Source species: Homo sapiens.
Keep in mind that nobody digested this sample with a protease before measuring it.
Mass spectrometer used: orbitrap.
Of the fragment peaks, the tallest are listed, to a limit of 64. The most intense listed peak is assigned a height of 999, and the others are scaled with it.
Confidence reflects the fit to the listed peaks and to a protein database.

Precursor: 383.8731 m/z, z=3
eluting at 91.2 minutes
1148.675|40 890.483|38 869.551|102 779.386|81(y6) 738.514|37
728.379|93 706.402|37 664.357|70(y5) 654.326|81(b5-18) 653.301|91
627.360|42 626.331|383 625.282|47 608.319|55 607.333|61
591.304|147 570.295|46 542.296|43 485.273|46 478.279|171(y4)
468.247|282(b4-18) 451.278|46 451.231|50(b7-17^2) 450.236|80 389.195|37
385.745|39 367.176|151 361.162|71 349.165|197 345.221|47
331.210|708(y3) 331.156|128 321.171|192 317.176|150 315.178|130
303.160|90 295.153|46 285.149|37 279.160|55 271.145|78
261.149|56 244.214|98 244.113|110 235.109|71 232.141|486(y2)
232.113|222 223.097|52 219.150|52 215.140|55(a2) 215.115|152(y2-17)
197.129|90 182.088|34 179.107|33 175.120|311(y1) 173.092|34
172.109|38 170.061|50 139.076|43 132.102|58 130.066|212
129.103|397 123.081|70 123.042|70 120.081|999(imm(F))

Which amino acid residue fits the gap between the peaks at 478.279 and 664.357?
gap=186.078; residue=tryptophan (W); residue mass=186.079

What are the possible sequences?
ELKDWFVGR - 99%

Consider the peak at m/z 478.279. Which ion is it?
The signal at m/z 478.279 is annotated y4: the last 4 residues (FVGR), charge 1+.